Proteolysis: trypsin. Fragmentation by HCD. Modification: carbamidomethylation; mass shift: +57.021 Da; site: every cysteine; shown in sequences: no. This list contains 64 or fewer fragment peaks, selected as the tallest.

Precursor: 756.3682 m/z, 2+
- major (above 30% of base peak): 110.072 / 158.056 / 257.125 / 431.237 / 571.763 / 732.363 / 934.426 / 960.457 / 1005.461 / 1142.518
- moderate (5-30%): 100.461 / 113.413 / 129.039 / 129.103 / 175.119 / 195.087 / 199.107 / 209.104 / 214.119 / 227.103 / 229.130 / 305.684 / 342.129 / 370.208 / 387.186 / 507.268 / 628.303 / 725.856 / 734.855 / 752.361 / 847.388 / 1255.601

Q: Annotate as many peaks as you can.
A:
m/z 175.119: y1 +R
m/z 431.237: y4 +GAQ
m/z 732.363: y7 +SVD
m/z 847.388: y8 +D
m/z 934.426: y9 +S
m/z 1005.461: y10 +A
m/z 1142.518: y11 +H
m/z 571.763: y11++
m/z 1255.601: y12 +I
m/z 628.303: y12++
m/z 158.056: b1 +(+43.01)-N
m/z 257.125: b2 +V
m/z 370.208: b3 +I
m/z 507.268: b4 +H
m/z 229.130: a2
m/z 209.104: internal HA
m/z 110.072: immonium H

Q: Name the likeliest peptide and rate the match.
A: (+43.01)-NVIHASDSVDGAQR (prob. 90%)

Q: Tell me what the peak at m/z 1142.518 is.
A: That peak, m/z 1142.518, is y11: the last 11 residues (HASDSVDGAQR), charge 1+.

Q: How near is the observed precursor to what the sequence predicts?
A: Expected m/z 756.3635; deviation +6.2 ppm.

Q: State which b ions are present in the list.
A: b1, b2, b3 and b4.